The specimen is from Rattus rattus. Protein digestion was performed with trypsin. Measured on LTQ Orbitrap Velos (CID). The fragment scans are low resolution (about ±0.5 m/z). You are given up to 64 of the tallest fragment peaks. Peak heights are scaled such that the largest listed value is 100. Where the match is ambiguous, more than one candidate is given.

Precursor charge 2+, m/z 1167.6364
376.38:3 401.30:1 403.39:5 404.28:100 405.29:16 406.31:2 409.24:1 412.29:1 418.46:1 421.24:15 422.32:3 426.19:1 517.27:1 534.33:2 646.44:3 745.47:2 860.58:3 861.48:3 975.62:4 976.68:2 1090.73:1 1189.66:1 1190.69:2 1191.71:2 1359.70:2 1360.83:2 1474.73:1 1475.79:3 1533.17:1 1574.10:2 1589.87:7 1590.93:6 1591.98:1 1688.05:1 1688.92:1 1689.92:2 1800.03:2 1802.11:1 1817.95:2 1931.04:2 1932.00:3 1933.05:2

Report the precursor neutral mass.
2333.258 Da [(m/z − 1.00728) × 2].

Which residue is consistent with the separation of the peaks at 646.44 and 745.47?
A residue mass of 99.07, that of valine (V), matches the observed gap of 99.03.

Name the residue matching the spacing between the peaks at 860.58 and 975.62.
The distance between the peaks is 115.04, which fits the residue mass of aspartate (D), 115.03.

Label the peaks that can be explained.
- a1, 376.38
- y3-H2O, 403.39
- b1, 404.28
- b1 iso1, 405.29
- y3, 421.24
- y3 iso1, 422.32
- y4, 534.33
- b3, 646.44
- b4, 745.47
- y7, 860.58
- y8, 975.62
- y8 iso1, 976.68
- b10, 1359.70
- b10 iso1, 1360.83
- b11, 1474.73
- y14, 1589.87
- y14 iso1, 1590.93

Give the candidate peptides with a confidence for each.
(+304.21)-VIEVGNNDVDDVNIIVFR
Confidence in the match: secure
Close rivals: -

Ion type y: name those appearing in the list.
y3, y4, y7, y8 and y14.

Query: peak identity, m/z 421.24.
The ion y3 gives the peak at m/z 421.24; it corresponds to the last 3 residues (VFR), charge 1+.